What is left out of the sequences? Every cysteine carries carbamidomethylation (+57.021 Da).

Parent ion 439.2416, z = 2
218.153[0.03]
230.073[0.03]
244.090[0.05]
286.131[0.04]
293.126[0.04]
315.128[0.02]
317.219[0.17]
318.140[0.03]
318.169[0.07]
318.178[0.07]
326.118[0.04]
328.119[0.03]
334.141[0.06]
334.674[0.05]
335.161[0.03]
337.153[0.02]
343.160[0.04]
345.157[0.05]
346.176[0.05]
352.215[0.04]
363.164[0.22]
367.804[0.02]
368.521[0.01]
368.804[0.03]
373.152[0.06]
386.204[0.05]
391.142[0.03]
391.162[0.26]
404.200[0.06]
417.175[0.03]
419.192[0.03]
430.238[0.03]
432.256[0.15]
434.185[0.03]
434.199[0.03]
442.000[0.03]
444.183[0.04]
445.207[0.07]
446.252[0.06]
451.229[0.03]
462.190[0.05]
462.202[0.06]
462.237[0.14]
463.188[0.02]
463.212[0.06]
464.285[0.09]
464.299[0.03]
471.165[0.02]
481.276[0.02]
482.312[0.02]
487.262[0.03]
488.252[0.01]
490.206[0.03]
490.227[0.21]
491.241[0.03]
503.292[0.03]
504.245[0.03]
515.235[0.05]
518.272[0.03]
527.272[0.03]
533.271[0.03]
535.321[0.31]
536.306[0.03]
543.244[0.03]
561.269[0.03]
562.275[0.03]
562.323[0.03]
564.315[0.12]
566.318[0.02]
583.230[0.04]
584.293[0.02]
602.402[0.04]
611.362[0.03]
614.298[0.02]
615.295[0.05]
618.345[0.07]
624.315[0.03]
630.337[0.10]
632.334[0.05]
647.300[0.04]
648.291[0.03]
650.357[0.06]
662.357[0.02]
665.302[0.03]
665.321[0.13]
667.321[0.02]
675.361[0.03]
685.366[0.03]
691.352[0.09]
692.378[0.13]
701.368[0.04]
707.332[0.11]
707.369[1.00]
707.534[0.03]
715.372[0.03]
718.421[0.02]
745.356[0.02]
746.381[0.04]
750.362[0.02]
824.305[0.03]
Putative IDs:
* GIGDAFVAK | firm
Modifications: none | Monoisotopic mass: 876.4705 Da | Mass error: -2.1 ppm | Cleavages seen: 6 of 8 | Protein: 3-dehydroquinate synthase (aroB, B8H332)
Peak annotations:
218.153 → y2
317.219 → y3
464.285 → y4
535.321 → y5
650.357 → y6
707.369 → y7
343.160 → b4
561.269 → b6
632.334 → y6-H2O
533.271 → a6
430.238 → p-H2O 2+
244.090 → int(GDA)
318.178 → int(AFV)
334.141 → int(DAF)
391.162 → int(GDAF)

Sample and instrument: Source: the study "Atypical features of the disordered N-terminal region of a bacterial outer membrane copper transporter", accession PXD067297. The sample derives from Caulobacter vibrioides NA1000. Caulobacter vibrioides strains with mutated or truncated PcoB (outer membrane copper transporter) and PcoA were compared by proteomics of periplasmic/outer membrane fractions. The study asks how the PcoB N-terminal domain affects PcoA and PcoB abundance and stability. Sample conditions: strain: NA1000; medium: PYE. Cleaved with trypsin. The peptides were measured on timsTOF Pro.